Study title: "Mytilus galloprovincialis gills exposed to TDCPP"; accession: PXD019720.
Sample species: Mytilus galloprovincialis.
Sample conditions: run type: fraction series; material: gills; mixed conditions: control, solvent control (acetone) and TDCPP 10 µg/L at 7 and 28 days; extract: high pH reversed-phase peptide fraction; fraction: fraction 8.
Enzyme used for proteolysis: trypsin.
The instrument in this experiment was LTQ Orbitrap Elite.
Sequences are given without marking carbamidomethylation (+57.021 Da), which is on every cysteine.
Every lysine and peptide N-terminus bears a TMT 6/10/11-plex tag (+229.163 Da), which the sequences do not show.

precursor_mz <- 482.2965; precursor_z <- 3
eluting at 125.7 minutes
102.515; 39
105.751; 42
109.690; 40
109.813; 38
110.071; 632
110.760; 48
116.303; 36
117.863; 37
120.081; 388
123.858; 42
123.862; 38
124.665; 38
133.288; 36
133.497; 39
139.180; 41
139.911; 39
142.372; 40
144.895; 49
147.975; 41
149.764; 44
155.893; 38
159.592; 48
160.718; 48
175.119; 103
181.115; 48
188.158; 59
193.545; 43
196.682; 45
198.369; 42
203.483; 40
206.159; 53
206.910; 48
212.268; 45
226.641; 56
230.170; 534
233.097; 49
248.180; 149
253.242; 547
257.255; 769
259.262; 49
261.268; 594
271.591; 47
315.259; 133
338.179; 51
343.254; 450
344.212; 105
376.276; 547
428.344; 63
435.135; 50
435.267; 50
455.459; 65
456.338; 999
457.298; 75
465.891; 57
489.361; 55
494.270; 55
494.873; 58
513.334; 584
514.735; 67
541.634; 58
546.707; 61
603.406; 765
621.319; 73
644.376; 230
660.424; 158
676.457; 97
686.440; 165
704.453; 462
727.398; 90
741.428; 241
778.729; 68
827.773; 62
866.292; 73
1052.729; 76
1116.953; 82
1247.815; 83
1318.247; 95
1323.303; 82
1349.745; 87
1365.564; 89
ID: LLFTPMHK
Reliability: 99%
Modified residues: only the fixed ones
Monoisotopic mass: 1443.8678 Da
Error: -0.1 ppm
Intensity explained: 53%
Protein match: Kindlin 2 (MGAL_10B009479, A0A8B6G210)
Fragment assignments: 456.338 [b2] | 603.406 [b3] | 110.071 [imm. H] | 513.334 [y2] | 376.276 [y1] | 230.170 [tag ion] | 704.453 [b4] | 343.254 [b1] | 120.081 [imm. F] | 741.428 [y4] | 644.376 [y3] | 686.440 [b4-H2O] | 315.259 [a1] | 676.457 [a4] | 428.344 [a2]